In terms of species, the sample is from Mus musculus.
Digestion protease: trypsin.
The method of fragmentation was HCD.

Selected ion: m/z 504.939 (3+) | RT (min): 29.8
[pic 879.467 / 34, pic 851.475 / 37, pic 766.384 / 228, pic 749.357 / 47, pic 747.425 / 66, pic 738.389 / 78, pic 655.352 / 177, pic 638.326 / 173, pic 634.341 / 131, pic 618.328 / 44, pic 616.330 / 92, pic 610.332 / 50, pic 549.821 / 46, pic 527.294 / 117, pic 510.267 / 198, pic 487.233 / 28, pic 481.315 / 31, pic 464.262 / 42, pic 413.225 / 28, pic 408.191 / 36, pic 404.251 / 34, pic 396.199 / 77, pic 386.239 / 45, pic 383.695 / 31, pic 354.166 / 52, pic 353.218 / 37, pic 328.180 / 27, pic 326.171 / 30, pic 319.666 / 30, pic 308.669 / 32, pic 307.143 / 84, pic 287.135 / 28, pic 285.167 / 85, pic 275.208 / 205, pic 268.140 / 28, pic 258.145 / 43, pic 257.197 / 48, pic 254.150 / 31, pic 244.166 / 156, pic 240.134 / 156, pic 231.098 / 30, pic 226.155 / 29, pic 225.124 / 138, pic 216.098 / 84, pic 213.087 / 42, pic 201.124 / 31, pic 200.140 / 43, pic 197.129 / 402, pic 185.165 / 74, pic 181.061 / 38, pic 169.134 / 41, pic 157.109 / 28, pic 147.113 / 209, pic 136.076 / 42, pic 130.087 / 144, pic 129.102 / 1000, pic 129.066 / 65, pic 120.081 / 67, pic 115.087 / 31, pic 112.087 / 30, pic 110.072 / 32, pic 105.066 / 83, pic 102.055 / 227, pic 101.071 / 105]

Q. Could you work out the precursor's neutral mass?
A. 1511.795 Da, calculated as (m/z − 1.00728) × 3.

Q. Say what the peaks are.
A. y1-H2O (129.102), a2 (197.129), b6 (766.384), immonium E (102.055), y1 (147.113), y2 (275.208), b4 (510.267), b5 (638.326), y1-NH3 (130.087), b2 (225.124), y5 (634.341), LERQ internal (527.294), immonium Q (101.071), y5-H2O (616.330), a6 (738.389), y6 (747.425), b3 (354.166), a5 (610.332), y2-H2O (257.197), b6-NH3 (749.357), y3-H2O (386.239), a7 (851.475), y3 (404.251), b7 (879.467), y5-H2O++ (308.669), b6++ (383.695), immonium R-NH3 (112.087), a3 (326.171), b5++ (319.666), RQQ internal (413.225)

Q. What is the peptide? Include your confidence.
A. (pyro)-QLERQQLETEKK, probability 99%

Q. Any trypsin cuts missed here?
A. Yes, 2: after R4 and K11.

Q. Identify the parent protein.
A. Ezrin (Ezr, P26040), residues 317 to 328.

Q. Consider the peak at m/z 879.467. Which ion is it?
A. m/z 879.467 is due to b7, that is, the first 7 residues (QLERQQL), charge 1+.

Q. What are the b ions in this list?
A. b2, b3, b4, b5, b6 and b7.